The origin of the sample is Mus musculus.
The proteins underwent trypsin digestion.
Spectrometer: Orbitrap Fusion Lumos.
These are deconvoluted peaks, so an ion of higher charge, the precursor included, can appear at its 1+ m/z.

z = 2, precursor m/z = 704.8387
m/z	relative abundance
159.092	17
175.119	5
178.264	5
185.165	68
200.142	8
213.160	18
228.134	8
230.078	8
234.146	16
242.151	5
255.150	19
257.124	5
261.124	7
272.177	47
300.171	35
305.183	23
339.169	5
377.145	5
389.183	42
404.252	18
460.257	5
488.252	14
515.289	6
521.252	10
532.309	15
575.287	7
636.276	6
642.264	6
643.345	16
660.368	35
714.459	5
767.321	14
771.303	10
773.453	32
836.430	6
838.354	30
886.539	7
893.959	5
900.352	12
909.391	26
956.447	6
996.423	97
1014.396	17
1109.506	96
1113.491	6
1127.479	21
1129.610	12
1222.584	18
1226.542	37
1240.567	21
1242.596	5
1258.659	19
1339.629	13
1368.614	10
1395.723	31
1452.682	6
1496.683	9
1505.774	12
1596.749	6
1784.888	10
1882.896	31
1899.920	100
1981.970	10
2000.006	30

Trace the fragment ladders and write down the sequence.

The neutral mass is 1407.663 Da for the 2+ precursor at m/z 704.8387.

y fragments, read from the C-terminus, starting with one water and one proton (19.018):
y1 175.119: +156.101 = R
y(n) 521.252: +346.133 = a gap that this step does not resolve
y(n) 636.276: +115.024 = D
y(n) 767.321: +131.045 = M
y(n) 838.354: +71.033 = A
y(n) 909.391: +71.037 = A
y(n) 996.423: +87.032 = S
y(n) 1109.506: +113.083 = L/I
y(n) 1222.584: +113.078 = L/I
MH+ exceeds the last y ion by 186.09, corresponding to W

Partial sequence: WLLSAAMD[346.133 Da]R. Leu and Ile weigh the same, so both are written L.

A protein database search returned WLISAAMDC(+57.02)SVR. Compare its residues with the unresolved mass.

346.133 = C(+57.02)SV (calculated 346.131)
Peptide mass: 1407.664 Da (calculated).

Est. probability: 99%
Labelled peaks:
159.09 Imm-W
175.12 y1
272.18 a2
300.17 b2
521.25 y4
636.28 y5
767.32 y6
838.35 y7
909.39 y8
996.42 y9
1109.51 y10
1222.58 y11